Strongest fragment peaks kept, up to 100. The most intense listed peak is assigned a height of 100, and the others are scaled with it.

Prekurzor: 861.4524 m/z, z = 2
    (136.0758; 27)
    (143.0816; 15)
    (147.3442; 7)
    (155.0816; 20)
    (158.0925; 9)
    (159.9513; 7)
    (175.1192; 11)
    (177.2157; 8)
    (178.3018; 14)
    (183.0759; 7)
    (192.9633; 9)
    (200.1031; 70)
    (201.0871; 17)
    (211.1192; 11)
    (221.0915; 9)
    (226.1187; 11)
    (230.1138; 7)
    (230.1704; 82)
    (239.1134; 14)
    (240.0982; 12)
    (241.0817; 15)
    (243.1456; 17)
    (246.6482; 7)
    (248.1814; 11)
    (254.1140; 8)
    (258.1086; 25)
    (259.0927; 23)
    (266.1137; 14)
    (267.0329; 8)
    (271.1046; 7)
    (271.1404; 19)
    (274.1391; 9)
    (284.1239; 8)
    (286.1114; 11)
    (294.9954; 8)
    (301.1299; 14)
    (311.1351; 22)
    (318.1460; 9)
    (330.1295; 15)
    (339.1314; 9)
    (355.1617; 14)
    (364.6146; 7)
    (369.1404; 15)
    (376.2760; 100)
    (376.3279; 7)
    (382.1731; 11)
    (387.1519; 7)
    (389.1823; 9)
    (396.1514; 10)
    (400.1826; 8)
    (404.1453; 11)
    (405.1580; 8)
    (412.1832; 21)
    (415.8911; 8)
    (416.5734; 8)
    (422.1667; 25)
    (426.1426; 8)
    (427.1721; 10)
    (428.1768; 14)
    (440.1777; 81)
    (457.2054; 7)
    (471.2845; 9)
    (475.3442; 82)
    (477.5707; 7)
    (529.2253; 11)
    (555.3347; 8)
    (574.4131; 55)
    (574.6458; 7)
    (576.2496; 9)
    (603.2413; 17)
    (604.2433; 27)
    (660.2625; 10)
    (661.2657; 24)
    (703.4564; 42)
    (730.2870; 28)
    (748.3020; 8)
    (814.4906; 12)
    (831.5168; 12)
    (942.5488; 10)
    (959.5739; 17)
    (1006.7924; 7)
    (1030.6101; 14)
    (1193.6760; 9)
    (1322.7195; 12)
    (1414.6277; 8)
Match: AAGAEEYAQQEVVK(+229.16) [99%]
Modifications: a TMT 6/10/11-plex tag on K14
Molecular formula: C72[13C]4H121N18[15N]O26
Calculated monoisotopic mass: 1720.8835 Da
Explained intensity: 47%
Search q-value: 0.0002
Species: Mus musculus
Observed mass: 1720.890 Da
Residues whose order the peaks leave open: none
Peak labels:
136.0758,immonium Y
143.0816,b2
200.1031,b3
230.1704,tag ion
240.0982,int. GAE-18
243.1456,a4
258.1086,int. GAE
271.1404,b4
330.1295,int. AEE
376.2760,y1
382.1731,b5-18
387.1519,int. GAEE
400.1826,b5
457.2054,int. AQQE
475.3442,y2
529.2253,b6
574.4131,y3
703.4564,y4
814.4906,y5-17
831.5168,y5
942.5488,y6-17
959.5739,y6
1030.6101,y7
1193.6760,y8
1322.7195,y9

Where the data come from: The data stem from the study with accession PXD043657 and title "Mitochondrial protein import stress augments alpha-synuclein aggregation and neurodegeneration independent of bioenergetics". The sample is from Mus musculus. Conditions of this sample: material: spinal cord, Triton X-100 insoluble fraction; extract: 0.5% Triton X-100 insoluble fraction. Digest: trypsin. Tandem mass spectra were obtained on Orbitrap Fusion Lumos.